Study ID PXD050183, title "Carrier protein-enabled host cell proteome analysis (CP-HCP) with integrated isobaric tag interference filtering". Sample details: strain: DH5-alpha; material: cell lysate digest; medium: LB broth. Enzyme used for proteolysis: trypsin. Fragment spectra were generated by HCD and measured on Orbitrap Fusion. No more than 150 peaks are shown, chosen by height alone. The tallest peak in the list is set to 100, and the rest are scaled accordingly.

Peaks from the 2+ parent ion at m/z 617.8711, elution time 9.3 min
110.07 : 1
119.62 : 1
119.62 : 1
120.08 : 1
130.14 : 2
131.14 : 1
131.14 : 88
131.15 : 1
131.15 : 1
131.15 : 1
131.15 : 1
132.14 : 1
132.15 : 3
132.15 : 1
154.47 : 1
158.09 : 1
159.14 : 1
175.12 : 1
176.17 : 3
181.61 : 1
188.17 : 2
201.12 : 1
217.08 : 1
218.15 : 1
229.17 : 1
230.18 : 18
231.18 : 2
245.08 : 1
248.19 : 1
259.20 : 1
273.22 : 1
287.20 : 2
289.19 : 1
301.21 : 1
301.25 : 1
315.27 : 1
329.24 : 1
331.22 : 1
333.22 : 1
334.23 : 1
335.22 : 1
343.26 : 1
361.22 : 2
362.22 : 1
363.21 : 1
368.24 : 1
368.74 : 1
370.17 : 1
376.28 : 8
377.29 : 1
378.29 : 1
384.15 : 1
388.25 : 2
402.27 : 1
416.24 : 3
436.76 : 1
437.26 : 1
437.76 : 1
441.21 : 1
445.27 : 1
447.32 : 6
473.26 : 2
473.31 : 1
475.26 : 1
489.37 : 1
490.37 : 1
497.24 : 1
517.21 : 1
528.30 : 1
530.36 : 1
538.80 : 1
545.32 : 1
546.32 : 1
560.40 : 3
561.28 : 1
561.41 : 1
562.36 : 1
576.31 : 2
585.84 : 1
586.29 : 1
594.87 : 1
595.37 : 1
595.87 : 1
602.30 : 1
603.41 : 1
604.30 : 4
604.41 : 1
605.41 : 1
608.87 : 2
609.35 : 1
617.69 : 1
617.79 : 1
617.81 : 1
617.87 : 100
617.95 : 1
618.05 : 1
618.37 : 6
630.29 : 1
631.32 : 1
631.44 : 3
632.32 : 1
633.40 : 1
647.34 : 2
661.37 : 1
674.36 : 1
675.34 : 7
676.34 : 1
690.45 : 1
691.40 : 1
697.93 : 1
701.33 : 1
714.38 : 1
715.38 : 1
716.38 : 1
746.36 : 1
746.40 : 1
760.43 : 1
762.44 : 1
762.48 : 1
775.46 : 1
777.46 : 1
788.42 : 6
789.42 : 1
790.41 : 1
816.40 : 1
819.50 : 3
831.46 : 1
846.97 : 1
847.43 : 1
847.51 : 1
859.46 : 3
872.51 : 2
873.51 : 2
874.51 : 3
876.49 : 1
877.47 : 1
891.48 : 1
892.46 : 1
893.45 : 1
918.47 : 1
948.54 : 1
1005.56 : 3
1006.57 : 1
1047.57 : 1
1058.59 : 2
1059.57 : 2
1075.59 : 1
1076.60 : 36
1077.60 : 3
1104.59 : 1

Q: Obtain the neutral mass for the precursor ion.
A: 1233.728 Da, where the mass equals 2 times (m/z − 1.00728).

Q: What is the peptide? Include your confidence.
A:
* (+229.16)-GEGMAIAK(+229.16)	very strong

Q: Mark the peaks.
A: 617.87 -> precursor++; 131.14 -> reporter ion; 376.28 -> y1; 675.34 -> b5; 618.37 -> precursor++ iso1; 447.32 -> y2; 788.42 -> b6; 604.30 -> b4; 859.46 -> b7; 416.24 -> b2; 560.40 -> y3; 819.50 -> y6; 631.44 -> y4; 130.14 -> reporter ion; 473.26 -> b3; 576.31 -> a4; 388.25 -> a2; 647.34 -> a5; 287.20 -> b1; 608.87 -> precursor-H2O++; 760.43 -> a6; 131.15 -> reporter ion; 377.29 -> y1 iso1; 131.15 -> reporter ion; 131.15 -> reporter ion; 762.48 -> y5; 948.54 -> y7; 586.29 -> b4-H2O; 259.20 -> a1; 445.27 -> a3; 676.34 -> b5 iso1; 131.14 -> reporter ion; 609.35 -> precursor-NH3++; 789.42 -> b6 iso1; 561.41 -> y3 iso1; 378.29 -> y1 iso2

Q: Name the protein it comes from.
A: Ketol-acid reductoisomerase (NADP(+)) (ilvC, P58256), residues 185 to 192.